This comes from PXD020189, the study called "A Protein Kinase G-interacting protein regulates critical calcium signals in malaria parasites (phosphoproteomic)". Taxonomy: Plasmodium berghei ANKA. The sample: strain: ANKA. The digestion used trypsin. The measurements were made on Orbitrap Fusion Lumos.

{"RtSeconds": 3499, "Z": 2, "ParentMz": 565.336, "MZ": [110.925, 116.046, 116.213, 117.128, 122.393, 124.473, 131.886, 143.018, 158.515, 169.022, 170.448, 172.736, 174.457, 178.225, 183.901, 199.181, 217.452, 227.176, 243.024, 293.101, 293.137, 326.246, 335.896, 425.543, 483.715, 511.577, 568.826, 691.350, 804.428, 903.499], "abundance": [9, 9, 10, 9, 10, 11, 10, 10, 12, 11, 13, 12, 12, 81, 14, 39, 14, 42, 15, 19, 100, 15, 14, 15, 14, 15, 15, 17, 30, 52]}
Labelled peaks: 691.350 -> y6, 804.428 -> y7 +I, 903.499 -> y8 +V, 227.176 -> b2 +II, 326.246 -> b3 +V, 199.181 -> a2
Call: IIVIVDC(+57.02)GIK
Estimated confidence: highly likely, 90%
Mods: carbamidomethylation on C7
Chemical formula: C51H92N12O14S
Monoisotopic mass: 1128.6577 Da
Bonds covered: 3 of 9
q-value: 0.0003
Precursor neutral mass: 1128.657 Da
Order taken from the database: V5-K10